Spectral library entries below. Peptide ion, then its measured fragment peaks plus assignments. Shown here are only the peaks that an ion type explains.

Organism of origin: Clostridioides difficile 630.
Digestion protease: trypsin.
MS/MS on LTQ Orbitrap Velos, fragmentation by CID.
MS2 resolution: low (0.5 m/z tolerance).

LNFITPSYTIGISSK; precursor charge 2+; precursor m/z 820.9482
321.32 34 y3+
375.20 147 b3+
460.41 51 a4+
471.37 21 b4-NH3+
488.33 66 b4+
489.33 19 b4+ isotope
491.34 41 y5+
561.42 37 a5+
571.40 115 b5-H2O+
589.35 156 b5+
590.50 21 b5+ isotope
604.55 20 y6+
705.56 37 y7+
707.53 81 y13++
773.38 22 b7+
955.58 26 y9+
1019.66 39 b9-H2O+
1052.71 999 y10+
1053.69 264 y10+ isotope
1150.65 28 b10+
1153.73 717 y11+
1154.72 206 y11+ isotope
1266.86 160 y12+
1267.87 61 y12+ isotope
1320.80 78 b12+
1321.89 27 b12+ isotope
1413.90 73 y13+
Chance of being right: 99%

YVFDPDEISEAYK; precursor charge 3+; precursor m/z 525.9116
235.08 230 a2+
263.09 289 b2+
310.22 33 y2+
381.14 70 y3+
392.20 33 b3-H2O+
410.27 60 b3+
481.27 225 b8-H2O++
490.24 145 b8++
510.14 143 y4+
510.96 33 y4+ isotope
517.24 120 y9-H2O++
597.30 999 y5+
633.63 108 b11++
648.42 100 y11-H2O++
657.40 186 y11++
710.40 295 y6+
711.29 36 y6+ isotope
715.32 147 b12++
737.28 133 b6+
839.40 225 y7+
866.32 415 b7+
867.34 43 b7+ isotope
954.54 122 y8+
Chance of being right: 99%

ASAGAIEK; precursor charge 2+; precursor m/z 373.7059
129.15 32 y1-H2O+
131.11 76 a2+
147.14 41 y1+
159.10 229 b2+
212.13 105 b3-H2O+
294.73 60 y6++
338.33 77 y7++
358.27 35 b5+
364.82 999 prec-H2O++
389.32 37 y3+
460.34 37 y4+
517.37 280 y5+
518.37 39 y5+ isotope
588.40 927 y6+
589.38 145 y6+ isotope
600.38 36 b7+
601.36 13 b7+ isotope
657.41 22 y7-H2O+
675.44 107 y7+
676.43 23 y7+ isotope
Chance of being right: 99%

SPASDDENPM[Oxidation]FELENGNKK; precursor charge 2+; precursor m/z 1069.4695
560.29 135 y5+
573.26 282 b6+
574.13 82 b6+ isotope
684.22 148 b7-H2O+
689.41 211 y6+
702.32 145 b7+
783.63 166 y13++
798.35 179 b8-H2O+
802.45 424 y7+
803.51 160 y7+ isotope
816.26 385 b8+
817.25 106 b8+ isotope
841.13 379 y14++
931.53 354 y8+
932.47 122 y8+ isotope
942.18 863 y16++
977.69 647 y17++
1025.94 211 y18++
1305.70 236 y11-NH3+
1306.81 81 y11-NH3+ isotope
1322.70 999 y11+
1323.74 774 y11+ isotope
1336.62 148 b12+
1436.79 410 y12+
1437.76 336 y12+ isotope
1449.69 122 b13+
1450.83 66 b13+ isotope
1565.87 285 y13+
1566.96 198 y13+ isotope
1578.73 179 b14+
1680.78 192 y14+
1681.91 90 y14+ isotope
Chance of being right: 99%

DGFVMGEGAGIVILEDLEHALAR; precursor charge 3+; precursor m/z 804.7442
320.10 69 b3+
419.23 69 b4+
775.23 106 y14++ or b8-H2O+
839.14 202 y16++
864.36 32 b9+
903.76 118 y17++
932.25 849 y18++
997.79 999 y19++
1047.36 497 y20++
Chance of being right: 99%

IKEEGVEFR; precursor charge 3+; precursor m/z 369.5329
175.11 362 y1+
275.77 85 y4++
319.80 192 b6-H2O++
322.24 306 y2+
328.82 218 b6++
393.36 116 b7++
433.38 93 y7++
451.31 999 y3+
452.33 197 y3+ isotope
488.37 199 y8-H2O++
497.44 633 y8++
550.35 35 y4+
557.36 122 b5+
656.42 119 b6+
657.51 34 b6+ isotope
Chance of being right: 99%